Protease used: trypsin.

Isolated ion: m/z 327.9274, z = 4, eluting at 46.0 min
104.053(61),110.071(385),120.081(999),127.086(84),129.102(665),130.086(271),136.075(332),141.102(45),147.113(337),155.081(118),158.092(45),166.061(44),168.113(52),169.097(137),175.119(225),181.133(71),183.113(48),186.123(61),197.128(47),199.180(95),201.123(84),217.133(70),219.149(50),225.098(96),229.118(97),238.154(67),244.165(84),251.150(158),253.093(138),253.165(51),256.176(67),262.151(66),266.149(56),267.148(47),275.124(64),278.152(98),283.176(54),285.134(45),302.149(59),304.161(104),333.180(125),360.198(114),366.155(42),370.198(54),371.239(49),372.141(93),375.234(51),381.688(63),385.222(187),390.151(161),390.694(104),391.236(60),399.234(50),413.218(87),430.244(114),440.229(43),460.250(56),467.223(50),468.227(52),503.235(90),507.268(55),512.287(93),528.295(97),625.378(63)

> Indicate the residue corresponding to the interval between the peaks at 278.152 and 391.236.
The match is leucine or isoleucine (L/I): gap 113.084, residue mass 113.084.

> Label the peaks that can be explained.
147.113 (y1 +K), 278.152 (y2 +M), 391.236 (y3 +L), 528.295 (y4 +H), 333.180 (y5^2 +H), 390.694 (y6^2 +D), 440.229 (y7^2 +V), 186.123 (b2 +KG), 283.176 (b3 +P), 430.244 (b4 +F), 129.102 (y1-18), 130.086 (y1-17), 381.688 (y6-18^2), 168.113 (b2-18), 169.097 (b2-17), 266.149 (b3-17), 413.218 (b4-17), 512.287 (b5-17), 507.268 (b9-18^2), 127.086 (int GP-28), 155.081 (int GP), 225.098 (int DH-28), 251.150 (int HL), 253.093 (int DH), 275.124 (int HH), 302.149 (int GPF), 390.151 (int DHH), 503.235 (int DHHL), 104.053 (immonium M), 110.071 (immonium H), 120.081 (immonium F)

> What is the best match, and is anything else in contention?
{"KGPFVDHHLMK": "99%"}